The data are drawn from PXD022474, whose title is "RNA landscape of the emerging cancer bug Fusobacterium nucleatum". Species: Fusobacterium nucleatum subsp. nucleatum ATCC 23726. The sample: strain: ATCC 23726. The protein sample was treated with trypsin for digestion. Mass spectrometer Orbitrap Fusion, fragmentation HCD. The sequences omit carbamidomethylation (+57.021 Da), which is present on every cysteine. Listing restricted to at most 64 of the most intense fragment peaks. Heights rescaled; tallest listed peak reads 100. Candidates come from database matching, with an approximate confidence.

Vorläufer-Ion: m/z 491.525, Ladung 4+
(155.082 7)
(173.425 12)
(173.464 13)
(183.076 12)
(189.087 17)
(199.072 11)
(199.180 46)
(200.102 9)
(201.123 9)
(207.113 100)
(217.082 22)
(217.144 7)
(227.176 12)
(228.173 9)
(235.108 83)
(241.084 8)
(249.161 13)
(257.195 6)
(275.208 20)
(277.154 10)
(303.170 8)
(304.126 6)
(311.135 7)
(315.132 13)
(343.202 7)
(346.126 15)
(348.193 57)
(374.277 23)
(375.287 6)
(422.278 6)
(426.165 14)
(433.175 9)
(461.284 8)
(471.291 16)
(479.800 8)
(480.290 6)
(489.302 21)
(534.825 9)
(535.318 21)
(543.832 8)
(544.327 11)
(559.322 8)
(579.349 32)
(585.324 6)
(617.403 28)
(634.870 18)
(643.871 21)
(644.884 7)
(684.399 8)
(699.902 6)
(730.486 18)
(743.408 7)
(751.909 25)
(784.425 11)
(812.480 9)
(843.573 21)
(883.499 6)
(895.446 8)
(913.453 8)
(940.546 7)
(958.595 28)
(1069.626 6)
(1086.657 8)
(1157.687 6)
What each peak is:
189.09: int SE-CO
199.07: int SE-H2O
199.18: int LI-CO
200.10: int AQ
201.12: int IS
207.11: a2
217.08: int SE
227.18: int LI
228.17: int VK
235.11: b2
249.16: int YL-CO
275.21: y2
277.15: int YL
315.13: int AQD
346.13: int SEE
348.19: b3
374.28: y3
471.29: y4-H2O
479.80: y8^2
489.30: y4
534.83: y9-H2O^2
535.32: y9-NH3^2
543.83: y9^2
579.35: y10^2
617.40: y5
634.87: y11-H2O^2
643.87: y11^2
730.49: y6
751.91: y13^2
843.57: y7
958.60: y8
1069.63: y9-NH3
1086.66: y9
1157.69: y10
Possible sequences:
#1 AYLISEEAQDLLKDVKK | 99%
Modified residues: none | Theoretical neutral mass: 1962.0674 Da | Explained intensity: 76% | Cleavages seen: 13 of 16 | Protein match: Acyl-CoA dehydrogenase, C-terminal domain protein (acdA, D5REL3) | Protein positions: 2-18 | Species: Fusobacterium nucleatum | Precursor neutral mass: 1962.071 Da | Stretches of unproven order: A1-Y2, S5-E6